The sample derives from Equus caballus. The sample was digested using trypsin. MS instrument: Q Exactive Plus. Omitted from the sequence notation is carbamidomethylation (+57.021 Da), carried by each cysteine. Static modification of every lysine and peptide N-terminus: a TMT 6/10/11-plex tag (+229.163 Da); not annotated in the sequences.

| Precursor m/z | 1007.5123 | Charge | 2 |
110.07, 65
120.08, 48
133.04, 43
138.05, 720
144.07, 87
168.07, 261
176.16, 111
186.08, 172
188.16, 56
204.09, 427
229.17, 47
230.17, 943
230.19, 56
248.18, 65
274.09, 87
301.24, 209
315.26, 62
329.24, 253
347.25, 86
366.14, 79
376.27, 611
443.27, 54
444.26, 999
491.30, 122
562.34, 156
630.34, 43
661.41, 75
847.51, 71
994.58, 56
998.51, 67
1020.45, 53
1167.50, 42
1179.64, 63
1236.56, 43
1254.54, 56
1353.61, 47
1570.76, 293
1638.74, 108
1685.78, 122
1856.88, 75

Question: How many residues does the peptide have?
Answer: Number of residues: 14.

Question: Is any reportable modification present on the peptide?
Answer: Yes. Reportable: deamidation on N2.

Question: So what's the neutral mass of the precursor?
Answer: Computed: 2013.010 Da. Method: (m/z − 1.00728) × 2.

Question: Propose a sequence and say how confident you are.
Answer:
1) VN[Deamidated]GECTEFSVVADK, 99%

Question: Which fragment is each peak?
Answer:
y1 +K: 376.27
y2 +D: 491.30
y3 +A: 562.34
y4 +V: 661.41
y6 +SV: 847.51
y7 +F: 994.58
y12: 1570.76
y13 +N[Deamidated]: 1685.78
b1 +V: 329.24
b2 +N[Deamidated]: 444.26
b4 +GE: 630.34
b7 +CTE: 1020.45
b8 +F: 1167.50
b9 +S: 1254.54
b10 +V: 1353.61
b13 +VAD: 1638.74
b9-H2O: 1236.56
a1: 301.24
prec-H2O^2: 998.51
immonium F: 120.08
immonium C(cam): 133.04
cleaved tag: 230.17

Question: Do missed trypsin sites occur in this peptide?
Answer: No.

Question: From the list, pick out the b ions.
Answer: b1, b2, b4, b7, b8, b9, b10 and b13.

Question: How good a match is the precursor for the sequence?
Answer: Error -1.5 ppm vs. calculated m/z 1007.5138.

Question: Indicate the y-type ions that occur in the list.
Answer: y1, y2, y3, y4, y6, y7, y12 and y13.